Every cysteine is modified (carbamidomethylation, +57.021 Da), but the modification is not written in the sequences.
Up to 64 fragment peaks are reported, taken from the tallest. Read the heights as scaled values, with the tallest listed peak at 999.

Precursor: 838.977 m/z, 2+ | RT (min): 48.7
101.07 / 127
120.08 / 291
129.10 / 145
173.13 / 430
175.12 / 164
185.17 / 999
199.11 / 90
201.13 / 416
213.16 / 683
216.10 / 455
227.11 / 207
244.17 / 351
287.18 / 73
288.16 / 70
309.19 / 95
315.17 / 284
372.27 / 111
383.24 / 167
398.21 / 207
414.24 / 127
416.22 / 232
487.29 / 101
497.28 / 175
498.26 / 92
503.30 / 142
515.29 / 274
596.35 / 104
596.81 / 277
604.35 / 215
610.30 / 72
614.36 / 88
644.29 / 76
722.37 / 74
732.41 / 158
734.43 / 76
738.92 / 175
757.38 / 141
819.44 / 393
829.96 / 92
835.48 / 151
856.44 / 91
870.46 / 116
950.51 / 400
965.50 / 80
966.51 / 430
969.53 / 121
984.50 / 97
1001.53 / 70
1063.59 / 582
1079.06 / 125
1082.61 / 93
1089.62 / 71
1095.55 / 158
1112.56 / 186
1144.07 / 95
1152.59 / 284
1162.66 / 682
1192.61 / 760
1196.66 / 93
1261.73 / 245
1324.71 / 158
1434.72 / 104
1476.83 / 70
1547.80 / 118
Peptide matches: {"SISQVVIDTTNFKPK": "99%"}
Chemical formula: C75H125N19O24
Calculated monoisotopic mass: 1675.9145 Da
Intensity explained: 43%
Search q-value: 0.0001
Neutral mass: 1675.939 Da
Order not fixed by the main ion series: S1-I2, T10-F12, P14-K15
Annotated peaks:
101.07 / 127 (imm(Q))
120.08 / 291 (imm(F))
129.10 / 145 (y1-H2O)
173.13 / 430 (a2)
175.12 / 164 (?)
185.17 / 999 (?)
199.11 / 90 (?)
201.13 / 416 (b2)
213.16 / 683 (?)
216.10 / 455 (?)
227.11 / 207 (?)
244.17 / 351 (y2)
287.18 / 73 (?)
288.16 / 70 (b3)
309.19 / 95 (?)
315.17 / 284 (SQV internal)
372.27 / 111 (y3)
383.24 / 167 (?)
398.21 / 207 (b4-H2O)
414.24 / 127 (SQVV internal)
416.22 / 232 (b4)
487.29 / 101 (a5)
497.28 / 175 (b5-H2O)
498.26 / 92 (b5-NH3)
503.30 / 142 (?)
515.29 / 274 (b5)
596.35 / 104 (b6-H2O)
596.81 / 277 (?)
604.35 / 215 (?)
610.30 / 72 (?)
614.36 / 88 (b6)
644.29 / 76 (?)
722.37 / 74 (?)
732.41 / 158 (?)
734.43 / 76 (y6)
738.92 / 175 (y13²⁺)
757.38 / 141 (?)
819.44 / 393 (?)
829.96 / 92 (?)
835.48 / 151 (y7)
856.44 / 91 (?)
870.46 / 116 (?)
950.51 / 400 (y8)
965.50 / 80 (?)
966.51 / 430 (?)
969.53 / 121 (?)
984.50 / 97 (?)
1001.53 / 70 (?)
1063.59 / 582 (y9)
1079.06 / 125 (?)
1082.61 / 93 (?)
1089.62 / 71 (?)
1095.55 / 158 (?)
1112.56 / 186 (?)
1144.07 / 95 (?)
1152.59 / 284 (?)
1162.66 / 682 (y10)
1192.61 / 760 (?)
1196.66 / 93 (?)
1261.73 / 245 (y11)
1324.71 / 158 (?)
1434.72 / 104 (?)
1476.83 / 70 (y13)
1547.80 / 118 (?)

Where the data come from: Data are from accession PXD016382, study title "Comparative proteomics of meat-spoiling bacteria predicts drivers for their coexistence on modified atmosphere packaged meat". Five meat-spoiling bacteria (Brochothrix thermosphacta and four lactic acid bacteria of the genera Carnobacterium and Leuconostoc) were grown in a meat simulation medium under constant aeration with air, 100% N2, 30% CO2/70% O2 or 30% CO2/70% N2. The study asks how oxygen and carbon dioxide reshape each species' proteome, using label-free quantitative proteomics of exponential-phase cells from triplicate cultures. Conditions of this sample: material: bacterial cells; medium: meat simulation medium; time: exponential growth phase. The sample was digested using trypsin. MS2 spectra: HCD, acquired on Q Exactive HF-X.